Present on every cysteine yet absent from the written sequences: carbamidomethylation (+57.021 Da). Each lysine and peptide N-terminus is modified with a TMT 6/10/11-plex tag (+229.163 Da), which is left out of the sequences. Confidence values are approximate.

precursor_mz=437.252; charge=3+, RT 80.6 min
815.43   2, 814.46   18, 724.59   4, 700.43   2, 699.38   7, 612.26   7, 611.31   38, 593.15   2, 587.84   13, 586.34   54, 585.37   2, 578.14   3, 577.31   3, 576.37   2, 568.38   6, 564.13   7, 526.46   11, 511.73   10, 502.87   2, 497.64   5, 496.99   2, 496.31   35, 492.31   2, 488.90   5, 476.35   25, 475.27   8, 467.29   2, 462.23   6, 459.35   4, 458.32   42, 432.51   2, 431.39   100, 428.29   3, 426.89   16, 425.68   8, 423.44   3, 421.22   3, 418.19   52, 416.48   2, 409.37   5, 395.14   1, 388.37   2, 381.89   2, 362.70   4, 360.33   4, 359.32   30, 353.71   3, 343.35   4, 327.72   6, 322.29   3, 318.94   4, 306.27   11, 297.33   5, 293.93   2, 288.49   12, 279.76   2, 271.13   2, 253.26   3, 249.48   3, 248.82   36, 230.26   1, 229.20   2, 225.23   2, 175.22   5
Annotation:
175.22	y1 +R
611.31	y5
306.27	y5^2
362.70	y6^2 +L
426.89	y7^2 +Q
476.35	y8^2 +V
359.32	b1 +E
458.32	b2 +V
586.34	b3 +Q
699.38	b4 +L
511.73	b7^2 +HGE
431.39	precursor-H2O^3
360.33	b1 13C
459.35	b2 13C
612.26	y5 13C
700.43	b4 13C
Suggested sequence: EVQLHGEIR - 75%; EVQIHGEIR - 20%
The I/L forms fit the peaks equally well.

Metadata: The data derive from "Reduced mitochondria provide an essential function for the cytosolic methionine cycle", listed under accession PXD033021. Sample origin: Paratrimastix pyriformis. Experimental condition: material: cells; tmt channels: differential centrifugation subcellular fractions (LOPIT). enzyme=trypsin. Spectra from Orbitrap Fusion, fragmentation method CID. Fragment m/z values are accurate only to about 0.5.